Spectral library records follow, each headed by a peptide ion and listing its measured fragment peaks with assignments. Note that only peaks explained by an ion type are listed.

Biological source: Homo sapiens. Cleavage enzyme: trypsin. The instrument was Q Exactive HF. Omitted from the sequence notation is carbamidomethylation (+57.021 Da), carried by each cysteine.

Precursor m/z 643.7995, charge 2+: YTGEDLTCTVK
1123.526, 0.35 <y10>
1022.482, 1.00 <y9>
965.455, 0.12 <y8>
836.416, 0.40 <y7>
721.393, 0.24 <y6>
608.306, 0.35 <y5>
507.258, 0.28 <y4>
403.146, 0.08 <internal TGED>
347.229, 0.13 <y3>
304.128, 0.11 <b3-H2O>
265.117, 0.23 <b2>
247.107, 0.12 <b2-H2O>
246.181, 0.13 <y2>
237.123, 0.78 <a2>
201.123, 0.15 <internal TV>
187.071, 0.09 <internal GE>
173.128, 0.35 <internal TV-CO>
159.076, 0.14 <internal TG>
147.113, 0.27 <y1>
Match confidence: confident, 99%

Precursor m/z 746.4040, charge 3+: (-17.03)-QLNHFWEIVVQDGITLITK
1150.567, 0.30 <b9>
1051.498, 0.87 <b8>
988.566, 0.21 <y9>
938.413, 1.00 <b7>
860.509, 0.35 <y8>
809.366, 0.27 <b6>
623.289, 0.31 <b5>
595.294, 0.05 <a5>
575.375, 0.23 <y5>
476.222, 0.26 <b4>
474.325, 0.11 <y4>
448.230, 0.11 <a4>
361.245, 0.18 <y3>
343.160, 0.09 <internal VQD>
248.160, 0.19 <y2>
244.093, 0.13 <internal QD>
228.134, 0.13 <internal LN>
215.139, 0.10 <internal IT>
213.159, 0.05 <internal IV>
147.113, 0.04 <y1>
Match confidence: confident, 99%

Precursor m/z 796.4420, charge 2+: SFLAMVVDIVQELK
1357.772, 0.07 <y12>
1244.682, 0.25 <y11>
1173.660, 0.37 <y10>
1042.609, 0.35 <y9>
943.542, 0.54 <y8>
844.476, 0.29 <y7>
729.450, 0.09 <y6>
616.368, 0.30 <y5>
550.269, 0.06 <b5>
517.297, 0.22 <y4>
500.274, 0.11 <y4-NH3>
470.263, 0.06 <internal IVQE>
427.256, 0.09 <internal VVDI>
419.228, 0.30 <b4>
401.219, 0.28 <b4-H2O>
389.238, 0.21 <y3>
357.177, 0.08 <internal VQE>
348.192, 0.72 <b3>
332.195, 0.06 <internal FLA>
328.187, 0.08 <internal VDI>
258.109, 0.11 <internal QE>
235.107, 1.00 <b2>
228.134, 0.06 <internal VQ>
207.112, 0.93 <a2>
203.086, 0.08 <internal AM>
147.113, 0.09 <y1>
Match confidence: confident, 99%

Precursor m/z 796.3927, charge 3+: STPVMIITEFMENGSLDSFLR
1415.640, 0.27 <y12>
1268.596, 0.16 <y11>
1137.555, 0.75 <y10>
1120.522, 0.44 <y10-NH3>
1119.542, 0.27 <y10-H2O>
1008.506, 0.95 <y9>
991.473, 0.25 <y9-NH3>
894.467, 0.76 <y8>
837.445, 0.55 <y7>
750.406, 0.53 <y6>
637.327, 1.00 <y5>
611.319, 0.13 <b6-H2O>
554.335, 0.16 <internal PVMII>
522.302, 0.95 <y4>
498.234, 0.14 <b5-H2O>
441.248, 0.54 <internal PVMI>
435.269, 0.15 <y3>
328.167, 0.78 <internal PVM>
288.200, 0.14 <y2>
286.138, 0.53 <b3>
279.117, 0.14 <internal FM>
261.159, 0.55 <internal FL>
245.130, 0.29 <internal MI>
233.164, 0.51 <internal FL-CO>
231.097, 0.15 <internal TE>
217.134, 0.62 <internal MI-CO>
215.139, 0.14 <internal IT>
197.128, 0.82 <internal PV>
189.087, 0.13 <b2>
175.119, 0.54 <y1>
169.133, 0.69 <internal PV-CO>
161.092, 0.17 <a2>
Match confidence: confident, 99%